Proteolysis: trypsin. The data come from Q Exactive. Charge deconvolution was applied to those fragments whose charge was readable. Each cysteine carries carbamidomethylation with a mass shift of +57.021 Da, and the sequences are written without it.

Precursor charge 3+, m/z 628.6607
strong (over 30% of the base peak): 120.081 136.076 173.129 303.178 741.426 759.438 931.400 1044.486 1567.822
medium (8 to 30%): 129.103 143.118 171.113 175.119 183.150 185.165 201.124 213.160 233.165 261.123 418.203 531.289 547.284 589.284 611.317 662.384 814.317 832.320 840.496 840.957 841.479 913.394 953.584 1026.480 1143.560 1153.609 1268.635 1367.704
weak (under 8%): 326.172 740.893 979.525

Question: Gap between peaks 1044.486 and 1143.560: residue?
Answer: The distance between the peaks is 99.074, which fits the residue mass of valine (V), 99.068.

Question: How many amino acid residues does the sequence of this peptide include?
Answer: 18 residues long.

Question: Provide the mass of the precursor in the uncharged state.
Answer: From (m/z − 1.00728) × 3 we get 1882.960 Da.

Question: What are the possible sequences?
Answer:
1) LGGESDDTGVLVIPLDQR: secure, 99%

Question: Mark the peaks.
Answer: y_1 175.119, y_2 303.178, y_3 418.203, y_4 531.289, y_6 741.426, y_7 840.496, y_8 953.584, b_2 171.113, b_10 931.400, b_11 1044.486, b_12 1143.560, y_5-NH3 611.317, b_9-H2O 814.317, b_10-H2O 913.394, b_11-H2O 1026.480, a_2 143.118, int. VL-CO 185.165, int. VL 213.160, int. PLD 326.172

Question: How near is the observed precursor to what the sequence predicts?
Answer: theoretical_mz=628.6618; error=-1.8 ppm.